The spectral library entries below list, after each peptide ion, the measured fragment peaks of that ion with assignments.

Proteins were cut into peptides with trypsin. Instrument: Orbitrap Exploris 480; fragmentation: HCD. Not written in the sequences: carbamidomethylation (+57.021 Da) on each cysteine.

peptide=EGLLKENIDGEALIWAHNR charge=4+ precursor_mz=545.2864
- 101.071; 10.58
- 102.055; 44.38 a1
- 104.053; 10.50
- 110.071; 11.12 immonium H
- 120.081; 47.27
- 129.102; 45.34
- 130.065; 9.95
- 130.086; 12.20
- 136.076; 22.58
- 141.102; 10.60
- 143.118; 12.83
- 147.112; 27.98
- 148.060; 25.56
- 157.133; 12.03
- 159.077; 27.49 a2
- 159.092; 13.79 immonium W
- 169.097; 15.80
- 171.113; 13.15
- 173.128; 15.25
- 175.119; 16.60 y1
- 185.128; 15.33
- 185.165; 10.46
- 187.071; 45.41 b2
- 199.180; 44.68
- 201.123; 17.31
- 215.139; 15.92
- 219.097; 28.78
- 227.176; 20.34
- 229.119; 11.26
- 237.135; 13.27
- 240.134; 10.93
- 244.092; 14.34
- 258.108; 14.75 internal-GEA
- 260.197; 12.08
- 300.157; 11.59 b3
- 302.097; 13.98 internal-DGE
- 398.713; 14.04 y6 2+
- 426.220; 22.24 y3
- 460.287; 23.08
- 486.219; 14.39
- 490.774; 13.05 y8 2+
- 497.258; 33.86 y4
- 535.815; 12.38
- 555.324; 33.69
- 573.371; 10.60
- 575.355; 14.75
- 583.803; 12.24 y10 2+
- 626.397; 15.48
- 641.322; 16.11 y11 2+
- 654.395; 42.36
- 676.400; 16.32
- 683.336; 100.00 y5
- 704.330; 10.15
- 739.400; 10.18 b14-H2O 2+
- 749.385; 10.01
- 750.409; 11.41
- 757.410; 14.72
- 761.450; 14.50
- 761.951; 18.95
- 766.410; 46.92 b7-H2O
- 790.445; 40.77
- 796.421; 34.23 y6
- 903.533; 11.63
- 909.508; 10.86 y7
Match confidence: very high

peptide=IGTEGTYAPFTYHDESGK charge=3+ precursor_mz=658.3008
- 102.055; 9.46 immonium E
- 104.053; 11.85
- 110.071; 22.26 immonium H
- 120.081; 17.21 immonium F
- 129.102; 31.49 y1-H2O
- 136.076; 33.30 immonium Y
- 143.118; 9.82 a2
- 147.113; 18.08 y1
- 171.113; 22.79 b2
- 175.119; 16.65
- 186.088; 9.94
- 187.108; 98.41 y2-NH3
- 201.123; 13.30
- 203.102; 10.74 internal-TE-CO
- 215.102; 69.34
- 229.117; 20.04
- 231.096; 9.82 internal-TE
- 244.165; 100.00 a3
- 270.108; 10.96
- 272.160; 9.90 b3
- 285.155; 11.81
- 304.128; 13.52 internal-GTY-H2O
- 314.171; 20.55
- 322.138; 10.36 internal-GTY
- 333.085; 16.43
- 414.197; 10.95
- 415.203; 15.66
- 508.288; 15.87
- 572.786; 16.06
- 590.768; 45.32 y10 2+
- 601.293; 29.62
- 621.374; 12.57
- 626.289; 22.66 y11 2+
- 648.851; 16.89
- 662.277; 9.50
- 672.294; 16.32 y6
- 694.364; 11.70
- 700.363; 17.77
- 722.426; 18.55
- 729.888; 12.73
- 730.388; 14.31
- 740.412; 10.01
- 765.407; 33.62
- 786.851; 13.77 y14 2+
- 793.463; 30.00
- 821.422; 10.68
- 829.928; 47.77
- 835.359; 13.22 y7
- 854.373; 8.98
- 857.430; 9.27
- 870.466; 32.86
- 878.461; 8.89
- 879.463; 53.19
- 922.501; 21.34
- 930.402; 10.05 y17 2+
- 936.410; 12.99 y8
- 1007.479; 12.79
- 1059.557; 13.62
- 1083.469; 9.71 y9
- 1180.526; 77.12 y10
- 1188.605; 11.77
- 1251.578; 15.89 y11
- 1252.561; 8.89
- 1259.635; 11.42
Match confidence: very high

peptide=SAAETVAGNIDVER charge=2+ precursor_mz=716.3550
- 129.102; 13.15
- 131.081; 9.40 a2
- 136.075; 6.33
- 141.102; 7.95
- 147.112; 8.79
- 159.076; 20.39 b2
- 169.097; 12.32
- 173.128; 5.14 internal-TV-CO
- 175.119; 19.40 y1
- 185.092; 5.50
- 185.165; 17.51
- 199.180; 13.82
- 201.086; 12.85 internal-AE
- 201.123; 5.93 internal-TV
- 213.160; 14.55
- 223.107; 11.37
- 226.118; 7.18
- 227.175; 6.20
- 230.113; 20.44 b3
- 242.150; 10.31
- 258.144; 5.78
- 284.124; 5.19 internal-AET-H2O
- 302.134; 7.14 internal-AET
- 327.165; 5.79
- 359.153; 11.04 b4
- 403.230; 8.05 y3
- 412.221; 4.91
- 424.184; 6.64
- 442.190; 14.35 b5-H2O
- 460.202; 7.89 b5
- 505.240; 5.20
- 506.238; 6.55
- 518.254; 9.15 y4
- 523.251; 5.37
- 541.260; 14.88 b6-H2O
- 559.274; 5.55 b6
- 571.301; 14.28
- 594.289; 12.69
- 603.299; 68.56
- 604.329; 6.47
- 612.294; 5.38 b7-H2O
- 631.341; 6.18 y5
- 684.357; 10.55
- 684.856; 10.98
- 699.365; 4.87
- 739.331; 5.94
- 745.387; 9.09 y6
- 802.404; 63.10 y7
- 854.353; 11.19
- 873.440; 100.00 y8
- 879.432; 11.42
- 969.388; 18.66
- 972.509; 38.14 y9
- 980.484; 5.06
- 1037.501; 16.76
- 1059.564; 6.95
- 1073.555; 38.69 y10
- 1108.537; 7.17
- 1132.444; 6.95
- 1190.552; 15.55
- 1202.590; 9.14 y11
- 1205.592; 14.82
- 1219.488; 20.17
- 1220.474; 8.30
Match confidence: very high

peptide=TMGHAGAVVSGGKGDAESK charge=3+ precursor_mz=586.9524
- 110.072; 9.40 immonium H
- 129.102; 28.05 y1-H2O
- 130.086; 8.26 y1-NH3
- 147.113; 16.46 y1
- 157.097; 19.36
- 195.087; 10.74 internal-GH
- 202.158; 6.15
- 205.100; 21.68 a2
- 233.095; 10.65 b2
- 234.144; 41.39 y2
- 272.172; 7.91
- 291.377; 5.49
- 399.182; 7.64 a4
- 413.229; 6.92
- 413.732; 22.05
- 427.174; 12.26 b4
- 434.223; 9.14 y4
- 465.256; 7.84
- 498.215; 8.74 b5
- 501.173; 7.15
- 554.288; 13.69
- 554.786; 100.00
- 568.769; 6.60 b13-NH3 2+
- 569.272; 10.50
- 577.776; 10.73
- 578.267; 16.41
- 606.274; 15.75 y6
- 626.269; 7.97 b7
- 666.845; 11.21 y15 2+
- 667.332; 6.85
- 725.339; 36.18 b8
- 763.354; 6.33 b17 2+
- 763.875; 10.31 y17 2+
- 764.376; 11.00 y17 2+ isotope
- 824.411; 9.57 b9
- 848.410; 19.81 y9
- 849.428; 8.83
- 935.442; 22.18 y10
- 1034.504; 8.36 y11
Match confidence: very high

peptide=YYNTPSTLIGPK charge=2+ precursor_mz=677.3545
- 101.071; 5.72
- 102.055; 5.48
- 110.071; 11.49
- 120.081; 14.22
- 129.102; 11.80 y1-H2O
- 136.076; 84.90 immonium Y
- 141.102; 3.87
- 147.113; 4.47 y1
- 173.092; 5.88
- 173.129; 3.82
- 175.119; 14.76
- 188.103; 8.01 internal-NT-CO
- 216.097; 13.81 internal-NT
- 229.119; 4.75
- 244.165; 3.96 y2
- 278.114; 6.78 internal-YN
- 286.140; 4.67 internal-TPS
- 299.139; 75.65 a2
- 301.186; 17.95 y3
- 302.135; 3.87
- 312.158; 5.86
- 327.134; 26.79 b2
- 357.186; 8.88
- 379.161; 3.79 internal-YNT
- 406.748; 5.92 y8 2+
- 414.273; 5.33 y4
- 441.175; 10.98 b3
- 448.268; 4.49 y9-H2O 2+
- 478.239; 8.18
- 497.200; 4.03
- 505.286; 9.12 y10-H2O 2+
- 542.228; 4.85 b4
- 549.317; 3.79
- 573.312; 4.26
- 627.362; 10.36
- 628.387; 3.68
- 649.351; 5.27
- 659.339; 8.63
- 668.377; 8.16
- 686.360; 15.57
- 705.320; 5.89
- 714.382; 4.77
- 715.427; 8.63 y7
- 812.486; 100.00 y8
- 818.402; 5.64
- 864.425; 3.62
- 865.437; 7.04
- 872.457; 3.61
- 892.445; 3.85
- 898.368; 5.03
- 913.540; 19.84 y9
- 924.452; 6.03
- 925.442; 3.96
- 955.469; 6.34
- 996.630; 8.72
- 1004.472; 9.25
- 1005.497; 5.17
- 1009.570; 10.35 y10-H2O
- 1027.577; 55.13 y10
- 1051.506; 4.51
- 1055.550; 6.08
- 1190.650; 4.76 y11
- 1191.637; 4.51
- 1196.703; 4.37
Match confidence: very high